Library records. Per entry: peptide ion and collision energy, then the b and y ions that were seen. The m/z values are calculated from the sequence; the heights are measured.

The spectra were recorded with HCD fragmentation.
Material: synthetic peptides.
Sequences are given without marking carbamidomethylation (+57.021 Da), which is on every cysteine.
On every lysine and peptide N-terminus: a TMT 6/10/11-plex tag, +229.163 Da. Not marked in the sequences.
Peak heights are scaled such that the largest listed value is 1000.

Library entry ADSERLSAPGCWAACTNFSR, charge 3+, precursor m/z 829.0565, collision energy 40
peak 175.119 1000 y1
peak 262.151 210 y2
peak 301.207 310 b1
peak 394.709 360 b5++
peak 409.219 160 y3
peak 416.234 910 b2
peak 428.193 20 y7++
peak 451.251 40 b6++
peak 494.767 150 b7++
peak 503.266 330 b3
peak 523.262 160 y4
peak 530.285 220 b8++
peak 578.812 70 b9++
peak 607.322 230 b10++
peak 624.310 260 y5
peak 632.309 480 b4
peak 687.338 710 b11++
peak 780.377 360 b12++
peak 784.341 300 y6
peak 788.410 60 b5
peak 815.896 400 b13++
peak 851.414 180 b14++
peak 855.378 570 y7
peak 926.415 580 y8
peak 927.430 390 y16++
peak 931.430 120 b15++
peak 988.526 70 b7
peak 1035.468 150 y18++
peak 1059.563 110 b8
peak 1112.494 250 y9
peak 1156.025 110 b19++
peak 1213.637 40 b10
peak 1272.525 70 y10
peak 1329.546 140 y11
peak 1373.668 50 b11
peak 1426.599 360 y12
peak 1497.636 80 y13
peak 1584.668 80 y14
peak 1697.752 40 y15

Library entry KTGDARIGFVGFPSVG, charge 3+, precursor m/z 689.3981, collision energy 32
peak 175.108 520 y2
peak 262.140 133 y3
peak 294.218 40 b1++
peak 344.742 27 b2++
peak 359.193 1000 y4
peak 373.252 13 b3++
peak 430.766 507 b4++
peak 506.261 40 y5
peak 544.335 67 b6++
peak 587.428 53 b1
peak 629.388 27 b8++
peak 662.351 107 y7
peak 702.922 107 b9++
peak 752.456 107 b10++
peak 780.967 640 b11++
peak 854.501 894 b12++
peak 860.524 347 b4
peak 903.027 27 b13++
peak 931.561 27 b5
peak 946.543 307 b14++
peak 1206.663 40 y12

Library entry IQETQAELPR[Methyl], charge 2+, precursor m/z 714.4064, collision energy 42
peak 189.135 750 y1
peak 286.187 650 y2
peak 343.254 1000 b1
peak 399.271 710 y3
peak 471.313 660 b2
peak 528.314 100 y4
peak 543.283 60 y9++
peak 599.351 170 y5
peak 600.355 770 b3
peak 701.403 450 b4
peak 727.410 90 y6
peak 828.457 350 y7
peak 829.462 760 b5
peak 900.499 580 b6
peak 957.500 170 y8
peak 1029.541 900 b7
peak 1085.559 330 y9
peak 1142.625 140 b8